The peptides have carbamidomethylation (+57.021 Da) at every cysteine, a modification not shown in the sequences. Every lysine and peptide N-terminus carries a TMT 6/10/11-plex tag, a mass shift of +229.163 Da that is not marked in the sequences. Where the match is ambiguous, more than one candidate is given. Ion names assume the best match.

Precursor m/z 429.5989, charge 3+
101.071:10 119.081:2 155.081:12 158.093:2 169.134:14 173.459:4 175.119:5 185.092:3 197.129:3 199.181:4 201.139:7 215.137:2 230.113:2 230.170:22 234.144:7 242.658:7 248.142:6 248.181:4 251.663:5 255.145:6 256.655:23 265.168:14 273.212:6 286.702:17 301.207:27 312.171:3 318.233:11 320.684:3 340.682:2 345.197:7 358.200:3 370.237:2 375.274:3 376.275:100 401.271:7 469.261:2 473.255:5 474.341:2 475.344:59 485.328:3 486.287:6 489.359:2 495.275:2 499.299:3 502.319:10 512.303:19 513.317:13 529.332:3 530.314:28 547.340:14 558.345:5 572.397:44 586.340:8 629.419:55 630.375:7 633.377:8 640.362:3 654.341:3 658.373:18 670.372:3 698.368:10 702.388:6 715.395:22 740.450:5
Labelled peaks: 376.275 [y(1)]; 475.344 [y(2)]; 572.397 [y(3)]; 286.702 [y(3) 2+]; 629.419 [y(4)]; 301.207 [b(1)]; 530.314 [b(3)]; 658.373 [b(4)]; 715.395 [b(5)]; 740.450 [y(5)-NH3]; 512.303 [b(3)-H2O]; 640.362 [b(4)-H2O]; 698.368 [b(5)-NH3]; 273.212 [a(1)]; 401.271 [a(2)]; 502.319 [a(3)]; 630.375 [a(4)]; 155.081 [int. GP]; 169.134 [int. PV-CO]; 197.129 [int. PV]; 230.113 [int. QT]; 101.071 [imm. Q]; 230.170 [intact tag]
Leading candidate: AQTQGPVK [very strong, 99%]
Molecular formula: C51[13C]8H101N13[15N]2O16 | Mass error: -0.9 ppm | Explained intensity: 69% | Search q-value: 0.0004 | From protein: IQ domain-containing protein N (IQCN, Q9H0B3) | Location: 312-319 | Species: Homo sapiens | Measured neutral mass: 1285.775 Da | Order taken from the database: Q2-T3

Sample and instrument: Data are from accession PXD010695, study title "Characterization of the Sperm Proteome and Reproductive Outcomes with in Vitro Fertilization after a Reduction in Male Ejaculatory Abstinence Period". This one is from Homo sapiens. Recorded for this sample: material: sperm from semen; clinical group: normal. Cleavage enzyme: trypsin. Instrument: Orbitrap Fusion (fragmentation by HCD).